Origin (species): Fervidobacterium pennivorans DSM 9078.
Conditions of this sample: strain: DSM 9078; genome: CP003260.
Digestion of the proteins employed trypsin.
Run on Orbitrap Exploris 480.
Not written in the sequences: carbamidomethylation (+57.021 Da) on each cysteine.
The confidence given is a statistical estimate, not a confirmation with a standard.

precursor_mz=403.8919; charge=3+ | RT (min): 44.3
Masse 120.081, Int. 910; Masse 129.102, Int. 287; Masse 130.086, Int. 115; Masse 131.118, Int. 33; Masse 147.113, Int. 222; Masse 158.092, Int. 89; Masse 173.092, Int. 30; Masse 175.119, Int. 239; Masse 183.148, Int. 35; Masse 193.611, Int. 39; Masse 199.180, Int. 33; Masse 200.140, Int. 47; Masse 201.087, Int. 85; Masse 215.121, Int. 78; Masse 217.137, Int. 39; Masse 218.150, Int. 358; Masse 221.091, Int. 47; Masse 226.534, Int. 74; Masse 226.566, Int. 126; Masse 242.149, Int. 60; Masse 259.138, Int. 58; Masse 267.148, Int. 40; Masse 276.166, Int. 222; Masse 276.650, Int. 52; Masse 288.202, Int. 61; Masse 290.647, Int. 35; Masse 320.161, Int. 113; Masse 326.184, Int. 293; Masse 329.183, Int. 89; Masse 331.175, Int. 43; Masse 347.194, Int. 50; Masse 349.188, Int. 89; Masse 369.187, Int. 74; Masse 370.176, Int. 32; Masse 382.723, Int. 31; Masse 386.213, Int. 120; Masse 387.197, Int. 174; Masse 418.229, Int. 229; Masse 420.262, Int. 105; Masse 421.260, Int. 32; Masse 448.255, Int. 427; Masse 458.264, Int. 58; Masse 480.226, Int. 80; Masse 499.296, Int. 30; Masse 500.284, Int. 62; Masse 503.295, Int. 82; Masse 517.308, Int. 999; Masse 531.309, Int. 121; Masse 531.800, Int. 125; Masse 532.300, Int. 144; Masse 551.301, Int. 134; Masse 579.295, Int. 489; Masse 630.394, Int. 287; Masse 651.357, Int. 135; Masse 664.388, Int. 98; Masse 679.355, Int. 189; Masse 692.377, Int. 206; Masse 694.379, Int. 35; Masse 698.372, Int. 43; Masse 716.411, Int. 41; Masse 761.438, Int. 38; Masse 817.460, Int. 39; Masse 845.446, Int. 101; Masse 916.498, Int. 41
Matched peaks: y_1 +K at 147.113, y_2 +A at 218.150, y_3 +E at 347.194, y_4 +A at 418.229, y_5 +I at 531.309, y_8++ +REV at 458.264, y_9++ +F at 531.800, b_4++ at 290.647, b_5 +V at 679.355, y_1-H2O at 129.102, y_1-NH3 at 130.086, y_2-H2O at 200.140, y_3-H2O at 329.183, b_5-H2O++ at 331.175, a_2 at 267.148, a_5 at 651.357, immonium F at 120.081, y_9++ M+1 at 532.300
Possible sequences:
1) FFREVIAEAK (0.99)
PTMs: none | Elemental formula: C57H88N14O15 | Monoisotopic mass: 1208.6554 Da | Mass error: -1.2 ppm | Matched intensity: 36% | Backbone bonds with an ion: 8 of 9 | Protein: Protein translocase subunit SecE (secE, H9UCM9) | Protein positions: 7-16
Another precursor seems to contribute: KGYVMILQTR [z=3] - y_1 at 175.119, y_2 at 276.166, b_3 at 349.188, b_4 at 448.255, y_4 at 517.308, b_5 at 579.295, y_5 at 630.394, b_6 at 692.377, y_6 at 761.438